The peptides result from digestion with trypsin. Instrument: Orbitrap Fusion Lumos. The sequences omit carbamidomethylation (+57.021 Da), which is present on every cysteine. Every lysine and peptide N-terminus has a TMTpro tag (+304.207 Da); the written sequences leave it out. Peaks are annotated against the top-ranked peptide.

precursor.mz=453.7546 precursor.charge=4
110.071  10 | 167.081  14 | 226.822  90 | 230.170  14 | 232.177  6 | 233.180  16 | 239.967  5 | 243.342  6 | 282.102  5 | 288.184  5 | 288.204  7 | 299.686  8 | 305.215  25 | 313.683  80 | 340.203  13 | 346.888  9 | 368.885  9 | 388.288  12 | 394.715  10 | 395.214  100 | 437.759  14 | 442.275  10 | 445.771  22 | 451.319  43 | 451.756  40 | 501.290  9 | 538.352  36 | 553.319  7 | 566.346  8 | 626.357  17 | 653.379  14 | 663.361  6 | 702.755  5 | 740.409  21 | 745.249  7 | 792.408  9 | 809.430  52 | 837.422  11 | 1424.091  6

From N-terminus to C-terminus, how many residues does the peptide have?
It contains 10 residues.

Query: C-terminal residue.
K = lysine.

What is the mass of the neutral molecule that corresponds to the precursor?
Computed: 1810.989 Da. Method: (m/z − 1.00728) × 4.

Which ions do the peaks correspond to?
110.071 Imm-H; 305.215 tag ion; 313.683 b3++; 395.214 b4++; 451.319 y1; 451.756 b5++; 501.290 b6++; 566.346 y2; 626.357 b3; 663.361 y3-NH3

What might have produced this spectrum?
SPHYIVMNDK - high, 99%

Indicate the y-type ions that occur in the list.
y1 and y2.

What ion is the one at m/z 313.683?
At m/z 313.683: b3++, corresponding to the first 3 residues (SPH), charge 2+.

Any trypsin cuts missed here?
No, none.